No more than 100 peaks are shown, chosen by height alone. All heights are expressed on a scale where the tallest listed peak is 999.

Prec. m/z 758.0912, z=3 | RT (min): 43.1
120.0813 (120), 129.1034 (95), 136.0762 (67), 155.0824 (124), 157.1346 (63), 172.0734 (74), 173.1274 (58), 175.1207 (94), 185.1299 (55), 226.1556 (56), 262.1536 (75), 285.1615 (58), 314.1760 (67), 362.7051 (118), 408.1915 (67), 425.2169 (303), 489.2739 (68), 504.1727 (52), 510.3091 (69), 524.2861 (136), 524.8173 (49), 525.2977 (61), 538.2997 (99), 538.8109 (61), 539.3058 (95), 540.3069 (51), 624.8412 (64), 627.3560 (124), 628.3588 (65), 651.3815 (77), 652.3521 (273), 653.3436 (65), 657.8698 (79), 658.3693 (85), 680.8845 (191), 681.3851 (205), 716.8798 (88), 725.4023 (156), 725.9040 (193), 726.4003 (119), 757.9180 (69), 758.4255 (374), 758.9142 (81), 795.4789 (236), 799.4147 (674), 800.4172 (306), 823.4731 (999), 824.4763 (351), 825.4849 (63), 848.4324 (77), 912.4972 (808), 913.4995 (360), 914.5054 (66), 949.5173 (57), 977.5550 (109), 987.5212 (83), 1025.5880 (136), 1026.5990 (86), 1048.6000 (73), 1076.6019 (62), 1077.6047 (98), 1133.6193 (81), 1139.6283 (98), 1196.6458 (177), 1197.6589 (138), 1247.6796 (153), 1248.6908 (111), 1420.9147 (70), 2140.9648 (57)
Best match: LDRLEPVPGVGNIIFQVYSR [very high]
Mods: none
Molecular formula: C104H166N28O29
Calculated monoisotopic mass: 2271.2376 Da
Precursor error: +6.3 ppm
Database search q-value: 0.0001
Source protein: Tetrapyrrole methylase family protein / MazG family protein (SAMN02745219_01012, A0A1M6DV47)
Protein positions: 146-165
Residues the ladder does not order: L1-E5, P8-G9
Peak annotations: 175.1207: y1; 262.1536: y2; 425.2169: y3; 524.2861: y4; 652.3521: y5; 799.4147: y6; 912.4972: y7; 1025.5880: y8; 1139.6283: y9; 1196.6458: y10; 725.4023: y13^2+; 627.3560: b5; 314.1760: b5^2+; 362.7051: b6^2+; 823.4731: b7; 977.5550: b9; 489.2739: b9^2+; 1076.6019: b10; 538.8109: b10^2+; 1133.6193: b11; 1247.6796: b12; 680.8845: b13^2+; 408.1915: y3-NH3; 716.8798: y13-NH3^2+; 795.4789: a7; 155.0824: internal-PG; 172.0734: internal-GN; 538.2997: internal-PGVGNI; 120.0813: imm. F; 136.0762: imm. Y; 628.3588: b5 13C; 681.3851: b13^2+ 13C; 725.9040: y13^2+ 13C; 726.4003: y13^2+ 13C2; 800.4172: y6 13C; 824.4763: b7 13C; 825.4849: b7 13C2; 913.4995: y7 13C; 914.5054: y7 13C2; 1026.5990: y8 13C; 1197.6589: y10 13C; 1248.6908: b12 13C

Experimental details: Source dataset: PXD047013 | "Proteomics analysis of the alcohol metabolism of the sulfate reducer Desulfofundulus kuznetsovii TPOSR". Derived from Desulfofundulus sp. TPOSR. Recorded for this sample: strain: TPOSR (DSM 110707); genome: GCF_011393055.1; material: cells; treatment: lactate (20 mM) as electron donor; time: mid-exponential phase. The protease here was trypsin. Note that the data were acquired on Orbitrap Exploris 480 with HCD fragmentation.